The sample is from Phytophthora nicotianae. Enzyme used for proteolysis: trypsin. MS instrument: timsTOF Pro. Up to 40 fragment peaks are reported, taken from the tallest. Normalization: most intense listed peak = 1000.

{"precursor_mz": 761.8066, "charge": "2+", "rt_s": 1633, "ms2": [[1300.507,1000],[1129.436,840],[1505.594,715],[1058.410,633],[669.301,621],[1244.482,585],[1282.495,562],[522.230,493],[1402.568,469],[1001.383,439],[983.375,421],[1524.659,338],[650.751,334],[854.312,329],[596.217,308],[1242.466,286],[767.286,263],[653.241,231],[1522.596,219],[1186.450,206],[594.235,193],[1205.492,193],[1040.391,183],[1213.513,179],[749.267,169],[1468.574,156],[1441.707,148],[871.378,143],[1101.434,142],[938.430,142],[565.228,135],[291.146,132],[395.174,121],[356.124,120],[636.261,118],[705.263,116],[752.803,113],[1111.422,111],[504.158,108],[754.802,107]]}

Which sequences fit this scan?
1. FSSC(+57.02)GGGGGSFGAGGGFG | 98%

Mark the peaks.
y7+ at 522.230, y8+ at 669.301, b6+ at 596.217, b7+ at 653.241, b9+ at 767.286, b10+ at 854.312, b11+ at 1001.383, b12+ at 1058.410, b13+ at 1129.436, b14+ at 1186.450, b16+ at 1300.507, b9-H2O+ at 749.267, b11-H2O+ at 983.375, b12-H2O+ at 1040.391, b13-H2O+ at 1111.422, b16-H2O+ at 1282.495, precursor-H2O++ at 752.803

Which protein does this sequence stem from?
Keratin, type II cytoskeletal 1 (KRT1, P04264, Homo sapiens), residues 46 to 63.

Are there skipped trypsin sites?
The peptide contains none.

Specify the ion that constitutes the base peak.
The ion b16+ gives the peak at m/z 1300.507; it corresponds to the first 16 residues (FSSCGGGGGSFGAGGG), charge 1+.